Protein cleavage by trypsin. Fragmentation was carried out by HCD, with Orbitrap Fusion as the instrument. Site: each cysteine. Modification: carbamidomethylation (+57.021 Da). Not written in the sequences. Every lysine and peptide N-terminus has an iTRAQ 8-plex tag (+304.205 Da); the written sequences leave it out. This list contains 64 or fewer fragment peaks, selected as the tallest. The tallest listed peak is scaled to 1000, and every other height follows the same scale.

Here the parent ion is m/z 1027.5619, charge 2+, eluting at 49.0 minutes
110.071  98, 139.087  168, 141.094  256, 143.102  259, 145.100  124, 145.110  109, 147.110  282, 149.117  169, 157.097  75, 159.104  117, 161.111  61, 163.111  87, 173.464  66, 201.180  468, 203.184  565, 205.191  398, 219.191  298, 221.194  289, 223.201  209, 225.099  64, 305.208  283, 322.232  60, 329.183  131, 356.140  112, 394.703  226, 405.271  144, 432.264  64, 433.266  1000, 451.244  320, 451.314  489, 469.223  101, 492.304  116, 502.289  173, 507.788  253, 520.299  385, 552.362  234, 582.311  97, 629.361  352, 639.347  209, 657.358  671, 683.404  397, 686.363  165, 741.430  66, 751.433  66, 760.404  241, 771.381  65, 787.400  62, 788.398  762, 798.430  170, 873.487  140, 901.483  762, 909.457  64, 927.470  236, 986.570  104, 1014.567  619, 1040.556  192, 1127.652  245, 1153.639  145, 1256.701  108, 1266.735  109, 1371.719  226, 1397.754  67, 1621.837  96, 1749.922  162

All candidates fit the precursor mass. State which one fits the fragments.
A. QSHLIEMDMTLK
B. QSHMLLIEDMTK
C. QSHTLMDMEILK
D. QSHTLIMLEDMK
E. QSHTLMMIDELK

Candidate B: QSHMLLIEDMTK.

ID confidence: 99%
Peak labels: [(451.314, "y1"), (552.362, "y2"), (683.404, "y3"), (798.430, "y4"), (927.470, "y5"), (1040.556, "y6"), (1153.639, "y7"), (1266.735, "y8"), (1397.754, "y9"), (1621.837, "y11"), (433.266, "b1"), (520.299, "b2"), (657.358, "b3"), (788.398, "b4"), (901.483, "b5"), (1014.567, "b6"), (507.788, "b6^2"), (1127.652, "b7"), (1256.701, "b8"), (1371.719, "b9"), (686.363, "b9^2"), (909.457, "y5-H2O"), (502.289, "b2-H2O"), (639.347, "b3-H2O"), (771.381, "b4-NH3"), (405.271, "a1"), (492.304, "a2"), (629.361, "a3"), (760.404, "a4"), (873.487, "a5"), (986.570, "a6"), (225.099, "int SH"), (356.140, "int SHM"), (469.223, "int SHML"), (110.071, "H immonium")]